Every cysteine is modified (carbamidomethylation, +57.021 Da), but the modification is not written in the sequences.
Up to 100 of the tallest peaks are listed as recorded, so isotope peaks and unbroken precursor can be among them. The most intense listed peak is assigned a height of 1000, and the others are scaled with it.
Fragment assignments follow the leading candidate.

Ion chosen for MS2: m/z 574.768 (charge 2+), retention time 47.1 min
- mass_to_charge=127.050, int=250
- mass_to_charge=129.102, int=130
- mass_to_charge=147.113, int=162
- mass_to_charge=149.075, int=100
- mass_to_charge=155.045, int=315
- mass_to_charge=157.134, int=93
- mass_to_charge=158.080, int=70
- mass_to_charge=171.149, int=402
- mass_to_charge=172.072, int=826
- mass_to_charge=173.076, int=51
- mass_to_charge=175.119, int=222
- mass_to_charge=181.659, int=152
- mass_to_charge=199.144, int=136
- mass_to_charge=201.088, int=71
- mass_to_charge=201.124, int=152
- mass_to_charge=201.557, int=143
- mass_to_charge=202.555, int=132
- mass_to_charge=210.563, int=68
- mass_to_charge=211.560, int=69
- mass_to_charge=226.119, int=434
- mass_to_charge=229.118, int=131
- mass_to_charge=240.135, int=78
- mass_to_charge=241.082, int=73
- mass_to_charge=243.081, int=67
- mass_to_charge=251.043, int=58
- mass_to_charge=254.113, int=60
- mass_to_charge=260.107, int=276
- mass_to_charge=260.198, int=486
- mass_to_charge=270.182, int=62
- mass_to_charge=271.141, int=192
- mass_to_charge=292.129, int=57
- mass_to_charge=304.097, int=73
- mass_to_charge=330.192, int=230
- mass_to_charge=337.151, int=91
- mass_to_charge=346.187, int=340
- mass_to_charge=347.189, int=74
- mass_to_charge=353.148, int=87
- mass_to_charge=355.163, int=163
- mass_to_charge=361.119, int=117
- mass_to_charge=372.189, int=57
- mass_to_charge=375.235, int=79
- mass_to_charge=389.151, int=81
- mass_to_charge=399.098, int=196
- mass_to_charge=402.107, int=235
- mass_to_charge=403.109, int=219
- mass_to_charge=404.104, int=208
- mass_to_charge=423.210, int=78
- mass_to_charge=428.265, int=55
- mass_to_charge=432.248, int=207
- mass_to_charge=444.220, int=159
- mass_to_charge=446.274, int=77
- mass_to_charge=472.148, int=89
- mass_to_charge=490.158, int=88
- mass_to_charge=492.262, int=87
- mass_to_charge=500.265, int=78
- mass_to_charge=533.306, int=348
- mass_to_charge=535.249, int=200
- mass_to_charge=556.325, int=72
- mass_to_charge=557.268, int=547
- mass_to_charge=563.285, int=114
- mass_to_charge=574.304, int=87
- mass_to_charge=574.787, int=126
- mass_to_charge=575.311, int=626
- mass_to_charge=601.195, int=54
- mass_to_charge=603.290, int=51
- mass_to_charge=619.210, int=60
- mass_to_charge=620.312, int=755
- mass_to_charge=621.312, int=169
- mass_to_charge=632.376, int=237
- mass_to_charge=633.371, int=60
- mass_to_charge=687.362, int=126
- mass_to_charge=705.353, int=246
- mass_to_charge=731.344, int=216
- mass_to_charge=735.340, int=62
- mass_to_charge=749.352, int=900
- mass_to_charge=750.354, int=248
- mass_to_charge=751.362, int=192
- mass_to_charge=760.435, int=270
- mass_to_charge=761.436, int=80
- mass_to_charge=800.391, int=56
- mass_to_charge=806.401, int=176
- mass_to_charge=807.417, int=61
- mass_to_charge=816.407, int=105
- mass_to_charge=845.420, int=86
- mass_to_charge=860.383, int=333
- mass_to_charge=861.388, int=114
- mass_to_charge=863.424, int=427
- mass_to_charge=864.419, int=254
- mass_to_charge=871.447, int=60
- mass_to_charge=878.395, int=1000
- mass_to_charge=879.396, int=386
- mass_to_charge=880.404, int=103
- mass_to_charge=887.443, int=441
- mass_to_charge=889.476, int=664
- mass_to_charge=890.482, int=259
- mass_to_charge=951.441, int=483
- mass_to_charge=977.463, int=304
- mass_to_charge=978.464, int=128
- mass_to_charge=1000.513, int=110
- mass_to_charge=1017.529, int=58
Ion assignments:
m/z 147.113: y1 +K
m/z 260.198: y2 +I
m/z 432.248: y4 +GD
m/z 563.285: y5 +M
m/z 620.312: y6 +G
m/z 749.352: y7 +E
m/z 878.395: y8 +E
m/z 977.463: y9 +V
m/z 172.072: b2 +GN
m/z 271.141: b3 +V
m/z 129.102: y1-H2O
m/z 731.344: y7-H2O
m/z 860.383: y8-H2O
m/z 155.045: b2-NH3
m/z 254.113: b3-NH3
m/z 304.097: int MGD
m/z 361.119: int GMGD
m/z 173.076: b2 isotope
m/z 621.312: y6 isotope
m/z 750.354: y7 isotope
m/z 751.362: y7 2nd isotope
m/z 861.388: y8-H2O isotope
m/z 879.396: y8 isotope
m/z 880.404: y8 2nd isotope
m/z 978.464: y9 isotope
Candidate peptides:
  GNVEEGMGDIK 0.99
Mods: none; Monoisotopic mass: 1147.5179 Da; Matched intensity: 38%; Bonds covered: 8 of 10; Protein match: Energy-dependent translational throttle protein EttA (ettA, P9WQK3); Residues: 87-97; Observed mass: 1147.521 Da
Probable second peptide in the scan: MQEQVSASLR (2+), giving y1 175.119, b2 260.107, y3 375.235, b3 389.151, y4 446.274, y5 533.306, y6 632.376, y7 760.435, y8 889.476, y9 1017.529

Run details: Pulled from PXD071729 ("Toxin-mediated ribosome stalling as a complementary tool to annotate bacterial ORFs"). The sample analysed here came from Mycobacterium tuberculosis H37Rv. Enzyme used for proteolysis: trypsin. Mass spectrometer used: Orbitrap Eclipse.